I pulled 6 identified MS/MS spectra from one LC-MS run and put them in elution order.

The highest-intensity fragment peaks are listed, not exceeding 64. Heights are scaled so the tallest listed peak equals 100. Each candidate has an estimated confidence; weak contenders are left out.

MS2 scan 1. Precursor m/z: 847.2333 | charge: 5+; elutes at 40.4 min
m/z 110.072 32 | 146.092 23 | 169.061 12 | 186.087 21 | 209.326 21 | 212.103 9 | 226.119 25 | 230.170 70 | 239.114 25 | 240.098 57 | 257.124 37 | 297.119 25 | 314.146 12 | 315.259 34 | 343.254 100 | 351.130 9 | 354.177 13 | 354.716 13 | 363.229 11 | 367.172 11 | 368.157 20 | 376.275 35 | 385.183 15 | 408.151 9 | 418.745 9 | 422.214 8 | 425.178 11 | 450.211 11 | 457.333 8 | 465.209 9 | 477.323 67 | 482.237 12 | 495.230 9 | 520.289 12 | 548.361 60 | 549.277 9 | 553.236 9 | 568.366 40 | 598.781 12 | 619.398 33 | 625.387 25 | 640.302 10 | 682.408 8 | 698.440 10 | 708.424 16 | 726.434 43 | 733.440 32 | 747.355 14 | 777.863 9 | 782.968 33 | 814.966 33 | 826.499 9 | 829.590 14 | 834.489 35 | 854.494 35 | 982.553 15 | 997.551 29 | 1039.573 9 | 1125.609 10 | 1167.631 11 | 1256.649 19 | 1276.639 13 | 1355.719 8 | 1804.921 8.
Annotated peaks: 343.254: b1, 230.170: tag ion, 477.323: y2, 548.361: y3, 726.434: b5, 568.366: b3, 257.124: internal-QQ, 834.489: y6, 376.275: y1, 854.494: b6, 315.259: a1, 619.398: y4, 733.440: y5, 110.072: Imm-H, 997.551: y7, 226.119: internal-PQ, 625.387: b4, 186.087: internal-QG, 1256.649: y9, 708.424: b5-H2O, 385.183: internal-QQQ, 982.553: b7, 747.355: internal-PQQQQH, 354.177: internal-QQP, 314.146: internal-QQG, 482.237: internal-QQQP, 1167.631: b9, 450.211: internal-QHPS, 1125.609: y8, 698.440: a5, 640.302: internal-PQGTQQ, 549.277: internal-PSQHV, 826.499: a6, 1039.573: b8, 1355.719: y10, 1804.921: y14
Hits:
1. (tmt)-IPQGTQQGQQQQQPQQQQHPSQHVMQYTNAATK(tmt) with an M+2 precursor - 95%

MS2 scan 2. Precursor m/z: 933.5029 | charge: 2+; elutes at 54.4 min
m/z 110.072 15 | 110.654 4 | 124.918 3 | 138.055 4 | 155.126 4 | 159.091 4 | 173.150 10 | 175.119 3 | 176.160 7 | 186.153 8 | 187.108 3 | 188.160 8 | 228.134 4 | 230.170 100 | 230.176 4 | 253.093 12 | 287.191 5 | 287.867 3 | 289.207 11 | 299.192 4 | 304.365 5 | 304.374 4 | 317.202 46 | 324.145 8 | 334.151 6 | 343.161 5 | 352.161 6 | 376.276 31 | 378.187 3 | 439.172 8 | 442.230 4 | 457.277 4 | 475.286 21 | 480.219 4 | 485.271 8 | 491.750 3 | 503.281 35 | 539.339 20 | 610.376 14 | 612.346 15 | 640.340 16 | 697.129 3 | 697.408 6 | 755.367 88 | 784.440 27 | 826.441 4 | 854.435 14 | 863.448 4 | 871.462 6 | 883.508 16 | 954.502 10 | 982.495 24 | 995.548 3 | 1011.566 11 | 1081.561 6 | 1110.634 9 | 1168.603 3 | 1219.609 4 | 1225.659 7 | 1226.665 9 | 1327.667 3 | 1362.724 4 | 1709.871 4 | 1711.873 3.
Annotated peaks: 230.170: tag ion, 755.367: b4, 317.202: b1, 503.281: b2, 376.276: y1, 784.440: y5, 982.495: b6, 475.286: a2, 539.339: y2, 640.340: b3, 883.508: y6, 612.346: a3, 110.072: Imm-H, 854.435: b5, 610.376: y3, 253.093: internal-HD, 289.207: a1, 1011.566: y7, 954.502: a6, 1226.665: y9 13C, 1110.634: y8, 439.172: internal-WHD, 324.145: internal-WH, 485.271: b2-H2O, 1225.659: y9, 352.161: internal-HDV, 697.408: y4, 1081.561: b7, 343.161: internal-DVQ, 826.441: a5, 442.230: internal-DVQV, 480.219: internal-HDVQ, 1362.724: y10, 159.091: Imm-W, 228.134: internal-VQ, 1168.603: b8, 491.750: b6^2, 187.108: internal-VS
Hits:
1. (tmt)-SWHDVQVSSAYK(tmt) with an M+1 precursor - 99%

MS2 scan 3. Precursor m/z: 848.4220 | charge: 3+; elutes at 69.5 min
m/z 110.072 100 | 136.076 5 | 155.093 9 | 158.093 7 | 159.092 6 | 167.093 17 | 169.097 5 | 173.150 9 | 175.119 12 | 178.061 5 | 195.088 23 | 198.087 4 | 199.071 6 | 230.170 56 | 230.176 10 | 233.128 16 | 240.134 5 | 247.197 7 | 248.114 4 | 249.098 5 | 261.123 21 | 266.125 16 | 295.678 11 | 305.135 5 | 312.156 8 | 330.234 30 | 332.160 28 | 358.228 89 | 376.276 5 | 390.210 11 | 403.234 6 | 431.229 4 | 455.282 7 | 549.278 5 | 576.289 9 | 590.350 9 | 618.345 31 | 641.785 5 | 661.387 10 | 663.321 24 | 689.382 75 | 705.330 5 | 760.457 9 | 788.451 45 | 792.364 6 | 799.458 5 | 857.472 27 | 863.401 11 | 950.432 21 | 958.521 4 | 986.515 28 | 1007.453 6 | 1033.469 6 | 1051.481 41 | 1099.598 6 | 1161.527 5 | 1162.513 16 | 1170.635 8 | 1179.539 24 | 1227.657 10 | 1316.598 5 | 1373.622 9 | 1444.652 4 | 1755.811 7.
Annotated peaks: 110.072: Imm-H, 358.228: b1, 689.382: b4, 230.170: tag ion, 788.451: b5, 1051.481: y10, 618.345: b3, 330.234: a1, 332.160: y6^2, 986.515: b7, 857.472: b6, 663.321: y6, 1179.539: y11, 195.088: internal-GH, 950.432: y9, 261.123: internal-PY, 167.093: internal-GH-CO, 1162.513: y11-NH3, 266.125: internal-HQ, 233.128: internal-PY-CO, 175.119: y1, 863.401: y8, 390.210: y4, 1227.657: b10, 661.387: a4, 576.289: y5, 1373.622: y13, 590.350: a3, 760.457: a5, 312.156: internal-S(-h2o)EL, 1170.635: b9, 1755.811: y17, 455.282: b2, 158.093: y1-NH3, 792.364: y7, 159.092: Imm-W, 1099.598: b8, 199.071: internal-S(-h2o)E, 1033.469: y10-H2O, 136.076: Imm-Y, 1316.598: y12, 240.134: internal-AVS(-h2o), 1161.527: y11-H2O, 169.097: internal-VS(-h2o), 431.229: internal-PYAV, 1444.652: y14, 958.521: a7
Hits:
1. (tmt)-QPYAVS(-h2o)ELAGHQTSAESWGTGR - 90%

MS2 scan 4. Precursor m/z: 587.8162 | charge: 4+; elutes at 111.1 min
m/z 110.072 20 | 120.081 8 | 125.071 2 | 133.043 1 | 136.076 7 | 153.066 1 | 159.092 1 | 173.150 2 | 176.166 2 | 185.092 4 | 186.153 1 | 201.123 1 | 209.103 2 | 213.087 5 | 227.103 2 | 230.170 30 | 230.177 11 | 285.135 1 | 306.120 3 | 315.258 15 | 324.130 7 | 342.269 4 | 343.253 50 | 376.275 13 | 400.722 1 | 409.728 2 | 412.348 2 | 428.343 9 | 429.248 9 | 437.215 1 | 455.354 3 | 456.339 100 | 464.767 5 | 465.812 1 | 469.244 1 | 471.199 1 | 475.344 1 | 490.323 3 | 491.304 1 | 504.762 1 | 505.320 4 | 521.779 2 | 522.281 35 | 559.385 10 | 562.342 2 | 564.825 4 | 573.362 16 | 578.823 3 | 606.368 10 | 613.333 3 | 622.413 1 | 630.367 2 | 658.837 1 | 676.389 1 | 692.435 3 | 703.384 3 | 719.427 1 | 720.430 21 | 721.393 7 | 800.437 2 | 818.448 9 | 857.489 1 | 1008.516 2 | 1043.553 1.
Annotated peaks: 343.253: b1, 522.281: b7^2, 230.170: tag ion, 720.430: b4, 110.072: Imm-H, 573.362: b3, 315.258: a1, 376.275: y1, 606.368: y3, 818.448: y5, 429.248: b5^2, 120.081: Imm-F, 721.393: y4, 324.130: internal-HAD, 213.087: internal-PD, 464.767: b6^2, 185.092: internal-PD-CO, 505.320: y2, 692.435: a4, 578.823: b8^2, 490.323: b2, 703.384: y4-H2O, 209.103: internal-HA, 409.728: y5^2, 800.437: y5-H2O, 857.489: b5, 133.043: Imm-C(cam), 285.135: internal-FH, 1043.553: b7, 471.199: internal-FHAD, 658.837: b9^2, 400.722: y5-H2O^2, 437.215: internal-HADI
Hits:
1. (tmt)-LFT(-h2o)FHADIC(cam)TLPDTEK(tmt) - 90%

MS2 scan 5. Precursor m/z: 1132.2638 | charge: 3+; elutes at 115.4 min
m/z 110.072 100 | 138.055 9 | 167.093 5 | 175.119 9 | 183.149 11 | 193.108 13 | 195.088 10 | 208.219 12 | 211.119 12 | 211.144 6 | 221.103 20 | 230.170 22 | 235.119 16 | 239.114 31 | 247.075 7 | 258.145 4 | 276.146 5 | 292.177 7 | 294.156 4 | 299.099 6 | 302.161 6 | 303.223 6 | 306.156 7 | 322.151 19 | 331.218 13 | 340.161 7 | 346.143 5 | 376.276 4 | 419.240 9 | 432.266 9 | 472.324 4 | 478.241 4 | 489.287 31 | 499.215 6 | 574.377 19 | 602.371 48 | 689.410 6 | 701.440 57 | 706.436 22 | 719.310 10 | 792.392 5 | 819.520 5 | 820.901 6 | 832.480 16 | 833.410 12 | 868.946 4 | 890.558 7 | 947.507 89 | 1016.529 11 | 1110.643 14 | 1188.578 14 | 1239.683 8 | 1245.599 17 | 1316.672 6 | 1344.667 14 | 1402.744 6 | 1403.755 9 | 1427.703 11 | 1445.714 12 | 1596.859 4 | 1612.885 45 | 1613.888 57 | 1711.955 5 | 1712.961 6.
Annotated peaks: 110.072: Imm-H, 947.507: b7, 701.440: b5, 1613.888: y14 13C, 602.371: b4, 1612.885: y14, 489.287: b3, 239.114: internal-TH, 706.436: y6, 230.170: tag ion, 221.103: internal-TH-H2O, 322.151: internal-THT-H2O, 574.377: a4, 1245.599: b11, 832.480: b6, 235.119: internal-PH, 1110.643: y10, 1188.578: b10, 1344.667: b12, 331.218: b1, 1445.714: b13, 833.410: b15-H2O^2, 211.119: internal-TH-CO, 1427.703: b13-H2O, 1016.529: b8, 183.149: internal-PI-CO, 175.119: y1, 1403.755: y12 13C, 419.240: internal-ALPH, 432.266: b2, 1239.683: y11, 340.161: internal-THT, 306.156: internal-PHA, 247.075: internal-MD, 890.558: y8, 303.223: a1, 211.144: internal-PI, 1712.961: y15 13C, 689.410: y6-NH3, 1402.744: y12, 299.099: internal-S(-h2o)GDG, 1316.672: a12, 819.520: y7, 1711.955: y15, 346.143: internal-VMD, 472.324: y4, 258.145: internal-GVT
Hits:
1. (tmt)-TTGIVMDS(-h2o)GDGVTHTVPIYEGYALPHAILR - 85%

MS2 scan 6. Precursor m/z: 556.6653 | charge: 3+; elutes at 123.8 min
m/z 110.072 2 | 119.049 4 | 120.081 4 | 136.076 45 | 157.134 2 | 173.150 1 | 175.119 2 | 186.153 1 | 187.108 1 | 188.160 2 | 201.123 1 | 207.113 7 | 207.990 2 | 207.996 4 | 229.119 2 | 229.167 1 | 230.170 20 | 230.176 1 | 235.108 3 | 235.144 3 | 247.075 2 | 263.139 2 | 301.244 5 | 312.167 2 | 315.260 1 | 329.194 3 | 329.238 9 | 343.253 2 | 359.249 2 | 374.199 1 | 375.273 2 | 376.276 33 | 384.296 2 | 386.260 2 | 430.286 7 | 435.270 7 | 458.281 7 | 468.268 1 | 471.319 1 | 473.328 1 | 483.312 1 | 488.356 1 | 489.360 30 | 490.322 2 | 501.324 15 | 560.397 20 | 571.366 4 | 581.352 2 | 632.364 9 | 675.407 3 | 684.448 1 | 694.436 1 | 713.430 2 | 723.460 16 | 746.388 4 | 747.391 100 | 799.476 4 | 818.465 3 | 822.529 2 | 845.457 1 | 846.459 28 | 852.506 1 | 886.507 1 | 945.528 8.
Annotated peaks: 747.391: b5, 136.076: Imm-Y, 376.276: y1, 489.360: y2, 846.459: b6, 230.170: tag ion, 560.397: y3, 723.460: y4, 501.324: b3, 329.238: b1, 632.364: b4, 945.528: b7, 207.113: internal-YA-CO, 430.286: b2, 301.244: a1, 818.465: a6, 235.144: internal-VY-CO, 235.108: internal-YA, 822.529: y5, 247.075: internal-MD, 263.139: internal-VY, 359.249: y1-NH3, 473.328: a3, 483.312: b3-H2O
Hits:
1. (tmt)-VTAMDVVYALK(tmt) - 99%

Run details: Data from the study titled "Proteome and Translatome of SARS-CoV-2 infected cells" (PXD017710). The sample material stems from Homo sapiens. Sample details: run type: fraction series; material: cells; fraction: 7. Digested with trypsin. The spectra come from Q Exactive HF, and fragmentation was by HCD.